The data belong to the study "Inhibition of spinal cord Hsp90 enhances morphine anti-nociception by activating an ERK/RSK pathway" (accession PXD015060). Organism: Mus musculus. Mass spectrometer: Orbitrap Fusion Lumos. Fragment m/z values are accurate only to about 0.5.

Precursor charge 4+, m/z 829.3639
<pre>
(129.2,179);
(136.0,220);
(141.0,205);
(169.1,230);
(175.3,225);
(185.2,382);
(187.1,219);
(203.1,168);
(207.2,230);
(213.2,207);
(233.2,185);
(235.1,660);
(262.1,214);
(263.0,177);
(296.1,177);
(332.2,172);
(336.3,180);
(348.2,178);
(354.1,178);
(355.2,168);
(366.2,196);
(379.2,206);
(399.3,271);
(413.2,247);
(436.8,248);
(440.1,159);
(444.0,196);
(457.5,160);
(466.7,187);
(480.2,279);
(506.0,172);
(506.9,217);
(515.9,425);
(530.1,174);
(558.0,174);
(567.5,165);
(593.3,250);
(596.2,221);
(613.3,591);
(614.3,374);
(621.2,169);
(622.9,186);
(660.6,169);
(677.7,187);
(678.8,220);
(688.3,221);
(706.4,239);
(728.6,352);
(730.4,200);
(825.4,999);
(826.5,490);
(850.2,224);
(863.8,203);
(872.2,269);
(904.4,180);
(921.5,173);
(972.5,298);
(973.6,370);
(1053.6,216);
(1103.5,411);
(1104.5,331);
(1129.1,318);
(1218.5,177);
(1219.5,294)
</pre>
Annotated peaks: 141.0 b2-18, 262.1 y2, 399.3 y3, 413.2 y7(2+), 480.2 a5, 530.1 b11-98(2+) or b10(2+), 593.3 a6, 613.3 y5, 621.2 b6, 825.4 y7, 826.5 y7 iso1, 850.2 y14(2+), 972.5 y8, 1103.5 y9, 1104.5 y9 iso1, 1218.5 y10, 1219.5 y21-98(2+)
Peptide call: ASDPHLGTLS[Phospho]PEDSELETHDMFPDTIHSR
Estimated confidence: low, 60%
Alternative assignments: AS[Phospho]DPHLGTLSPEDSELETHDMFPDTIHSR, very low, 20%; ASDPHLGTLSPEDS[Phospho]ELETHDMFPDTIHSR, very low, 5%; ASDPHLGT[Phospho]LSPEDSELETHDMFPDTIHSR, very low, 5%
The peaks do not settle the modification site.
Measured neutral mass: 3313.426 Da